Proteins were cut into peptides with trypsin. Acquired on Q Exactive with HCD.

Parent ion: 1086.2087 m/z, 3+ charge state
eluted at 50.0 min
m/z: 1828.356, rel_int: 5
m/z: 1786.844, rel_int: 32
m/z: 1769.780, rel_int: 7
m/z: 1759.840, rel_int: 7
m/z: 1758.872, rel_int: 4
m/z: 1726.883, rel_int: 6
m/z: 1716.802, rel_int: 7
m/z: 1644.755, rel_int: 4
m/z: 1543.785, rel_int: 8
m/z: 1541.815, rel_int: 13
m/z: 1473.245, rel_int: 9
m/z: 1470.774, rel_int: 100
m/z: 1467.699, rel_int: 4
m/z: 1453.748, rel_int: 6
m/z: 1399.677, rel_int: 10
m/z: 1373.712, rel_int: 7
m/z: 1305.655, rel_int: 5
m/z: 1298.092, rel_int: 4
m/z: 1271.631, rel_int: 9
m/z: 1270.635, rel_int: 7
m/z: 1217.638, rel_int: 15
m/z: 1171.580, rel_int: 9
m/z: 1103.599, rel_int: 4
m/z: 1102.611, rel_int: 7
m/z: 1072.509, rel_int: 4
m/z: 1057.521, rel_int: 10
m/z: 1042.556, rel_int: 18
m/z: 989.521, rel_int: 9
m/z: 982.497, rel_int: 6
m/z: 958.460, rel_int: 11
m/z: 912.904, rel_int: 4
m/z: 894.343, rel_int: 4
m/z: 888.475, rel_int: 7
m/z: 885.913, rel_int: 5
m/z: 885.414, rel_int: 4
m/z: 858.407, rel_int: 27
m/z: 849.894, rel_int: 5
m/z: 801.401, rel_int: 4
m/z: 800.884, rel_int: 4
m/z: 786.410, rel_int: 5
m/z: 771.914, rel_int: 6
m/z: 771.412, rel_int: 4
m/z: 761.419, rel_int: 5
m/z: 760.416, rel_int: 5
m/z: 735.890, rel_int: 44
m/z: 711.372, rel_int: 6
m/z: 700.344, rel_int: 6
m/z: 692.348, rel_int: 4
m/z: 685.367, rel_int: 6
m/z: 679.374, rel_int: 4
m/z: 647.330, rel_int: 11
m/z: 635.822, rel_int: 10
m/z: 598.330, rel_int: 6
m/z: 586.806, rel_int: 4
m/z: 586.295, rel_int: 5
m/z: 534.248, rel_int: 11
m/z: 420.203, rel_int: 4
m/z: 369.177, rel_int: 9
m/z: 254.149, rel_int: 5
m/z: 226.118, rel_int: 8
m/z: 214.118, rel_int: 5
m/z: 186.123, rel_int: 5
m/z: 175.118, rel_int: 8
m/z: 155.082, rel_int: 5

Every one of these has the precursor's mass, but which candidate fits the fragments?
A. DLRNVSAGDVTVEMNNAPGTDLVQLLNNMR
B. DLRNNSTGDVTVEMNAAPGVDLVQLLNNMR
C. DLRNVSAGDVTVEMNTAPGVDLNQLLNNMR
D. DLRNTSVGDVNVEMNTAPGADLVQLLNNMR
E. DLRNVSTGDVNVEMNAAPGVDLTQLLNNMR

E.

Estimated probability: 99%
Ions assigned: internal PG (155.08) | y1 (175.12) | internal NV-CO (186.12) | internal NV (214.12) | internal APG (226.12) | internal PGV (254.15) | internal PGVD (369.18) | y3 (420.20) | y4 (534.25) | b11++ (586.30) | b5 (598.33) | b12++ (635.82) | y5 (647.33) | b6 (685.37) | b13++ (700.34) | y13++ (735.89) | y6 (760.42) | y14++ (771.41) | y14++ M+1 (771.91) | b7 (786.41) | b16-NH3++ (849.89) | b16++ (858.41) | b17-NH3++ (885.41) | b17-NH3++ M+1 (885.91) | y7 (888.48) | b9 (958.46) | y8 (989.52) | b10 (1057.52) | y9 (1102.61) | b11 (1171.58) | y10 (1217.64) | b12 (1270.64) | b12 M+1 (1271.63) | b25++ (1305.66) | y12 (1373.71) | b13 (1399.68) | y13-NH3 (1453.75) | b28-NH3++ (1467.70) | y13 (1470.77) | y14 (1541.82) | b15 (1644.76) | y16 (1726.88) | b17-NH3 (1769.78) | b17 (1786.84)